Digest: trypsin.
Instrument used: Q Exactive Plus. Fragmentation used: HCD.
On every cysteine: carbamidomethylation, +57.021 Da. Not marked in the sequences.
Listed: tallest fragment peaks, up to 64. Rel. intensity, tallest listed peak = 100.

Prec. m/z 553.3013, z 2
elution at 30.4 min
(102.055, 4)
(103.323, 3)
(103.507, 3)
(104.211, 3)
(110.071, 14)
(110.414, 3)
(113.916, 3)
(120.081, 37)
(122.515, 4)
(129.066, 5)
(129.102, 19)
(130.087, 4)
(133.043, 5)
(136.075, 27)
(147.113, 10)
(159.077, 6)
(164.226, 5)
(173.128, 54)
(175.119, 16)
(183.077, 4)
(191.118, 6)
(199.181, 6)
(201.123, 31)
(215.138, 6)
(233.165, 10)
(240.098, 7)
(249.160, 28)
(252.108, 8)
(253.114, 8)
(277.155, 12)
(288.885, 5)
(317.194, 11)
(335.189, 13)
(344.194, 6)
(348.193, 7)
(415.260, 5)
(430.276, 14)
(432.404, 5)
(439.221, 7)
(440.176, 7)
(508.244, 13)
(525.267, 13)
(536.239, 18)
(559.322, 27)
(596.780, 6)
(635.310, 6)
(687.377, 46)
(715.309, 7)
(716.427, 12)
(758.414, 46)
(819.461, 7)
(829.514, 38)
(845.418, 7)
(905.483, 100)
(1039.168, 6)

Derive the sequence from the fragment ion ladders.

In neutral form, the 2+ precursor at m/z 553.3013 has a mass of 1104.588 Da.

Series: y; read from: C-terminus; start: water plus a proton (19.018):
y1 175.119: +156.101 = R
y3 317.194: +142.075 = possibly A + A
y4 430.276: +113.082 = L/I
y5 559.322: +129.046 = E
y6 687.377: +128.055 = Q
y7 758.414: +71.037 = A
y8 905.483: +147.069 = F
End of the y ladder to MH+: 200.11 = possibly L/I + S, or T + V (order not shown)

For the b series, read from the N-terminus and start from a proton (1.007):
b2 201.123: +200.116 = possibly L/I + S, or T + V (order not shown)
b3 348.193: +147.070 = F

Partial sequence: <200.116>FAQEL<142.075>R. L stands for leucine or isoleucine, which have the same mass.

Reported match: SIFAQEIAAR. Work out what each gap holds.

200.116 Da is SI, whose residues add up to 200.116.
142.075 Da is AA, whose residues add up to 142.074.
Its calculated mass is 1104.593 Da, and the precursor gives 1104.588.

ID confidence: 0.99
Assigned peaks: 905.48 (y8) | 173.13 (a2) | 758.41 (y7) | 687.38 (y6) | 120.08 (immonium F) | 201.12 (b2) | 559.32 (y5) | 175.12 (y1) | 430.28 (y4) | 335.19 (y6-H2O^2) | 317.19 (y3) | 348.19 (b3) | 344.19 (y6^2) | 102.06 (immonium E)